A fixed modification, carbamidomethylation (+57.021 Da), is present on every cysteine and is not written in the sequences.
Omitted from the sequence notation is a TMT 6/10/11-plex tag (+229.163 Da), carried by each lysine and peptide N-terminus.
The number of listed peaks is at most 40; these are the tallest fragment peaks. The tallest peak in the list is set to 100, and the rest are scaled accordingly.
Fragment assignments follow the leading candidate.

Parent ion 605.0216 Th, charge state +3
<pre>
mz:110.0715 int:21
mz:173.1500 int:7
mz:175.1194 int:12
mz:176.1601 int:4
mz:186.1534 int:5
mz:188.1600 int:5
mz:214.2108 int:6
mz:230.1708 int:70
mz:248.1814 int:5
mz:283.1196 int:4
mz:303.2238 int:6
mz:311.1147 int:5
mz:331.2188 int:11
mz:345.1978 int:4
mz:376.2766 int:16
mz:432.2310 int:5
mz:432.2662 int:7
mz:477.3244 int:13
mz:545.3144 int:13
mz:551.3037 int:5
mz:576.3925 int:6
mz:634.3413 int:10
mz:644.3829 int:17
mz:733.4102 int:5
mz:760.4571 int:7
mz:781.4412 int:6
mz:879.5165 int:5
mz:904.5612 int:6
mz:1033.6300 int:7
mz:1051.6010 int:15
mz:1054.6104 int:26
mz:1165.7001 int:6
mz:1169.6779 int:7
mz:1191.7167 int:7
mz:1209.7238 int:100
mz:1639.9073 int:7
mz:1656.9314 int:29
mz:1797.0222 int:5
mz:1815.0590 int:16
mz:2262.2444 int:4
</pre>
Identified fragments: 175.1194 (y1); 904.5612 (y6); 1169.6779 (y8); 345.1978 (b1); 432.2310 (b2); 545.3144 (b3); 644.3829 (b4); 781.4412 (b5); 110.0715 (imm. H); 230.1708 (whole tag)
Putative peptide: DSIVHQAGMLKR (prob. 0.99)
Chemical formula: C73[13C]8H139N21[15N]2O21S
Calculated monoisotopic mass: 1812.0446 Da
Explained intensity: 32%
Bond coverage: 7 of 11
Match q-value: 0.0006
Observed mass: 1812.043 Da
Order not fixed by the main ion series: A7-K11

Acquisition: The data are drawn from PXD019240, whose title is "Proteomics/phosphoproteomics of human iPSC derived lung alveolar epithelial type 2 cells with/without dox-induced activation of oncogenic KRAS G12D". Organism(s): Homo sapiens. Cleaved with trypsin. The instrument was Q Exactive HF-X. Note that fragments of known charge are reported as if singly charged.